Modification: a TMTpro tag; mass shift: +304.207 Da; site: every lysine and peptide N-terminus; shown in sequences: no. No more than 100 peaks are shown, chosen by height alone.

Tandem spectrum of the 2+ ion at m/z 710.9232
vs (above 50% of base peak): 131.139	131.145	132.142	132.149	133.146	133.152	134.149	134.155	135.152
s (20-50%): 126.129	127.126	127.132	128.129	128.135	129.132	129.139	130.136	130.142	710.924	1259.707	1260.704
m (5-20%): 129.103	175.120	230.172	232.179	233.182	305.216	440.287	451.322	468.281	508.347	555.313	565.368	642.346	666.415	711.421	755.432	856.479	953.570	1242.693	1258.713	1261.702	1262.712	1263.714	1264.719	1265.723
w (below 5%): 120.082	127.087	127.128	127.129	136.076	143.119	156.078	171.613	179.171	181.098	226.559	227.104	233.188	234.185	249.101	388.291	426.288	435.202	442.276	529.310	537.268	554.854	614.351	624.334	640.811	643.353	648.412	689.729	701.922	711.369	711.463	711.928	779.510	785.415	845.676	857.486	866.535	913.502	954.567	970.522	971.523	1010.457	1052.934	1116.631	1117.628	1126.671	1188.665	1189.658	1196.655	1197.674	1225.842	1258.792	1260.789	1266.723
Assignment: YSSLTGGK
Assignment confidence: 0.99
Precursor mass error: +7.0 ppm
Intensity explained: 83%
Cleavages seen: 7 of 7
Protein match: Pleckstrin homology-like domain family B member 2 (Phldb2, Q8K1N2)
Position in protein: 807-814
Protein's organism: Mus musculus
Precursor neutral mass: 1419.832 Da
Order taken from the database: none
Fragment assignments:
| m/z | ion |
|---|---|
| 126.129 | reporter ion |
| 127.126 | reporter ion |
| 127.128 | reporter ion |
| 127.129 | reporter ion |
| 127.132 | reporter ion |
| 128.129 | reporter ion |
| 128.135 | reporter ion |
| 129.132 | reporter ion |
| 129.139 | reporter ion |
| 130.136 | reporter ion |
| 130.142 | reporter ion |
| 131.139 | reporter ion |
| 131.145 | reporter ion |
| 132.142 | reporter ion |
| 132.149 | reporter ion |
| 133.146 | reporter ion |
| 133.152 | reporter ion |
| 134.149 | reporter ion |
| 134.155 | reporter ion |
| 135.152 | reporter ion |
| 136.076 | immonium Y |
| 305.216 | whole tag |
| 440.287 | a(1) |
| 451.322 | y(1) |
| 468.281 | b(1) |
| 508.347 | y(2) |
| 555.313 | b(2) |
| 565.368 | y(3) |
| 614.351 | a(3) |
| 624.334 | b(3)-H2O |
| 642.346 | b(3) |
| 643.353 | b(3) M+1 |
| 666.415 | y(4) |
| 701.922 | precursor-H2O++ |
| 710.924 | precursor++ |
| 711.421 | precursor++ M+1 |
| 711.928 | precursor++ M+2 |
| 755.432 | b(4) |
| 856.479 | b(5) |
| 857.486 | b(5) M+1 |
| 866.535 | y(6) |
| 913.502 | b(6) |
| 953.570 | y(7) |
| 954.567 | y(7) M+1 |
| 970.522 | b(7) |
| 971.523 | b(7) M+1 |

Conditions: The biological source of the sample is Mus musculus. The sample: run type: fraction series; material: hippocampus; fraction: 13. enzyme=trypsin. These are HCD spectra acquired on Orbitrap Exploris 480.